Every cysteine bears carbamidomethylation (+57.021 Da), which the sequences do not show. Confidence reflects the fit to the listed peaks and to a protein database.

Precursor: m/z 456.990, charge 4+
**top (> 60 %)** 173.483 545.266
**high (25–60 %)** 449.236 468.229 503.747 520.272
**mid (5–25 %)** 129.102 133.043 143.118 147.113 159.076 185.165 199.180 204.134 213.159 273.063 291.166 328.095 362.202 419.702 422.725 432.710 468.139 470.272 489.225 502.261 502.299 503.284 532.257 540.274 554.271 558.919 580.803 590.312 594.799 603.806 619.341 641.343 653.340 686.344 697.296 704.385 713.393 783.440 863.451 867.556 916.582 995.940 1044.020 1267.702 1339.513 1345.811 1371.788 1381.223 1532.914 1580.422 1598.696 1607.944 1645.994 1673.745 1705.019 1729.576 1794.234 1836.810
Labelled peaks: b10-H2O++ 545.266, y6+ 520.272, b8++ 468.229, b9++ 503.747, y5+ 449.236, b11-H2O++ 594.799, b10++ 554.271, b7++ 432.710, y3+ 291.166, y1-H2O+ 129.102, y2+ 204.134, y1+ 147.113, y4+ 362.202, b11++ 603.806, b4+ 470.272, b12++ 653.340, y7+ 619.341, internal-AS 159.076, y6-H2O+ 502.261, b6+ 704.385, immonium C(cam) 133.043
Candidate: LAERPHCAATVVASASGK (0.99)
Modifications: only the fixed ones
Molecular formula: C76H129N25O25S
Share of listed intensity explained: 54%
Bonds covered: 13 of 17
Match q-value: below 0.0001
Organism: Chlamydomonas reinhardtii

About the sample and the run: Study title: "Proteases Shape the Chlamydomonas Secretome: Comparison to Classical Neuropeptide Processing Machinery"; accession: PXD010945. The sample comes from Chlamydomonas reinhardtii. Soluble secretome of mating Chlamydomonas reinhardtii gametes (plus and minus mixed) was analysed to find proteases and cleaved extracellular matrix proteins such as pherophorins. Proteins were fractionated by SDS-PAGE gel slices and identified by LC-MS/MS. Runs are replicate secretome preparations without a comparison between conditions. Conditions of this sample: material: soluble secretome of mating gametes; extract: SDS-PAGE gel slice, tryptic digest. Enzyme: trypsin. MS instrument: Orbitrap Fusion | fragmentation: HCD.